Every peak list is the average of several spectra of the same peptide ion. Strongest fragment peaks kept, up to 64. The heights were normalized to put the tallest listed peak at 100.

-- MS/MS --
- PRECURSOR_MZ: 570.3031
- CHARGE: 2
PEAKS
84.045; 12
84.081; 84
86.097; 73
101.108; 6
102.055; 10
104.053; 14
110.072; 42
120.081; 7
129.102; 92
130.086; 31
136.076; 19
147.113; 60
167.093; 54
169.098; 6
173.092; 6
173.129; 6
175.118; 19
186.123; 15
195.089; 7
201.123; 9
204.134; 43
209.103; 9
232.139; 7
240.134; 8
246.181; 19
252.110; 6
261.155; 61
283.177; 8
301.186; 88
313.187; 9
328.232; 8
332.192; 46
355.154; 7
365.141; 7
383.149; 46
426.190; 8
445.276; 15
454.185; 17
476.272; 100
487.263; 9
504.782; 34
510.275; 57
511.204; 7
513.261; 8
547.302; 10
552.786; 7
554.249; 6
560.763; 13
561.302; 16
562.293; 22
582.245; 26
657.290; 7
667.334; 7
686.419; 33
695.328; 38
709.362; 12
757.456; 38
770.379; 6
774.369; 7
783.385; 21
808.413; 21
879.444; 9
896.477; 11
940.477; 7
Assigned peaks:
- 84.081: K-NH3 immonium
- 86.097: L/I immonium
- 101.108: K immonium
- 104.053: M immonium
- 110.072: H immonium
- 186.123: y2-H2O
- 204.134: y2
- 261.155: y3
- 313.187: internal AGAI
- 426.190: a5
- 454.185: b5
- 476.272: y11 2+
- 504.782: y12 2+
- 561.302: prec-H2O 2+
- 686.419: y8
- 879.444: b10
Candidates:
  MGHAGAIIAGGKG (strong)
PTMs: none | Share of listed intensity explained: 37% | Bonds covered: 5 of 12 | Source protein: Succinate--CoA ligase [ADP-forming] subunit alpha (sucD, P0AGE9) | Protein positions: 245-257 | Species: Escherichia coli | Order not fixed by the main ion series: H3-G5, A6-G10, K12-G13

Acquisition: Species sampled: Escherichia coli. The spectra were recorded with HCD fragmentation.